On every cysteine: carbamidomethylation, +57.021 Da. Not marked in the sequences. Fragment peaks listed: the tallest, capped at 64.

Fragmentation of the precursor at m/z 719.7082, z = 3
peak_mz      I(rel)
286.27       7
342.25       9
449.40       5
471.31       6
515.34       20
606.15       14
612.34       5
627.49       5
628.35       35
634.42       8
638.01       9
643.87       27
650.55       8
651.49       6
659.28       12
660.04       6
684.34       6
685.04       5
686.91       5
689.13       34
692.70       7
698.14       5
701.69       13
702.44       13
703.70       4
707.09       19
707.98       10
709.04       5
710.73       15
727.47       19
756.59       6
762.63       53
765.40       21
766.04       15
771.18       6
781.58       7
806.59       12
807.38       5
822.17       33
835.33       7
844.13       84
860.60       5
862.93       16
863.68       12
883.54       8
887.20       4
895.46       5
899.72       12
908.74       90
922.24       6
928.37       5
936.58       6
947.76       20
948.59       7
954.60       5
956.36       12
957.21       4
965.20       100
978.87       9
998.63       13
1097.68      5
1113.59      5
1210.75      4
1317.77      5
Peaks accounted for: y2 = 286.27, b3 = 342.25, b4 = 471.31, y4 = 515.34, y11++ or y15+++ = 606.15, y5 = 628.35, b5 = 634.42, y16+++ = 643.87, b11++ = 659.28, y12++ = 689.13, b12-H2O++ = 707.09, y6 = 727.47, y13++ = 762.63, b13++ = 765.40, b6 = 781.58, b14++ = 822.17, y14++ = 844.13, y15-H2O++ = 899.72, y15++ = 908.74, b16++ = 936.58, b7 = 947.76, b7 M+1 = 948.59, y16++ = 965.20, y10 = 1113.59, y11 = 1210.75, b11 = 1317.77
Best hit: DIIEYFR[Label:13C(6)15N(4)]PGDTLVLNDTR[Label:13C(6)15N(4)] - confident
Mods: a heavy SILAC label on R7 and a heavy SILAC label on R18 | Explained intensity: 69% | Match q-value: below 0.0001 | Protein: S-adenosylmethionine:tRNA ribosyltransferase-isomerase (queA, A6QHI2) | Position in protein: 45-62 | Organism: Staphylococcus aureus | Stretches of unproven order: D1-I2, G9-T11, N15-D16, T17-R18

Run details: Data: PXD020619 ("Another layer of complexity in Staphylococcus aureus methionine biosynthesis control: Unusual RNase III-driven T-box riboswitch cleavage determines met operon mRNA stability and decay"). Source organism: Staphylococcus aureus subsp. aureus str. Newman. Digestion: trypsin. Fragmentation was carried out by CID. Expect fragment mass errors of up to 0.5 m/z.